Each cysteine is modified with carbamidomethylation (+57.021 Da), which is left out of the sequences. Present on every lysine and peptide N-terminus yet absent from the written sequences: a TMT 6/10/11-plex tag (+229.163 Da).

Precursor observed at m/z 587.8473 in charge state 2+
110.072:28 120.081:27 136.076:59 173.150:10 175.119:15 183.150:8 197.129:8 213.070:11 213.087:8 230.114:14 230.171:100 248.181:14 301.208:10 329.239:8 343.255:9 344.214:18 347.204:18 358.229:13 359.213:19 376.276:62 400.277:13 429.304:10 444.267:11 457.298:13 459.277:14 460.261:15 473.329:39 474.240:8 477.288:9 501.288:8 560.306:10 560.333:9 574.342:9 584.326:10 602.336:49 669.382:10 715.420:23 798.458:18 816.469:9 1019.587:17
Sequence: AVSN[Deamidated]LQRR selected as M+1
Assignment confidence: 0.75
Peak identities: y1 = 175.119; y3 = 459.277; b1 = 301.208; b2 = 400.277; b4 = 602.336; b5 = 715.420; b4-H2O = 584.326; a4 = 574.342; tag ion = 230.171

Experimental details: Derived from Mus musculus. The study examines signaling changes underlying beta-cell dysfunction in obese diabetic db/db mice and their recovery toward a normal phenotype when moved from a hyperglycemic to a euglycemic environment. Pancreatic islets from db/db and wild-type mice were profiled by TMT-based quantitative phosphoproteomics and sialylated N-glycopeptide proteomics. Recorded for this sample: strain: C57BL/6J; material: pancreatic islets.